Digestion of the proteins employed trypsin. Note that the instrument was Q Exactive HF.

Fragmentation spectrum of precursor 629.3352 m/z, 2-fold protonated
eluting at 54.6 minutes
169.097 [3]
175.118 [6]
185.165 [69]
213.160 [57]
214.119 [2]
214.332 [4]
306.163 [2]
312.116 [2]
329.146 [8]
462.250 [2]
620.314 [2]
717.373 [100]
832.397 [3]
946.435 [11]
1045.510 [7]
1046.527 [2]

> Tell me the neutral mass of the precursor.
1256.656 Da. Working: subtract the proton mass 1.00728 from the m/z, then multiply by 2.

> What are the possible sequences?
  VLVNDPGTGVMR: 99%

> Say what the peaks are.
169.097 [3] [unassigned]
175.118 [6] [y1]
185.165 [69] [a2]
213.160 [57] [b2]
214.119 [2] [int VN]
214.332 [4] [unassigned]
306.163 [2] [y2]
312.116 [2] [unassigned]
329.146 [8] [int VND]
462.250 [2] [y4]
620.314 [2] [y6]
717.373 [100] [y7]
832.397 [3] [y8]
946.435 [11] [y9]
1045.510 [7] [y10]
1046.527 [2] [unassigned]

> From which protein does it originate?
Urocanate hydratase (hutU, A0A2T7W1M6, Microbacterium testaceum), residues 528 to 539.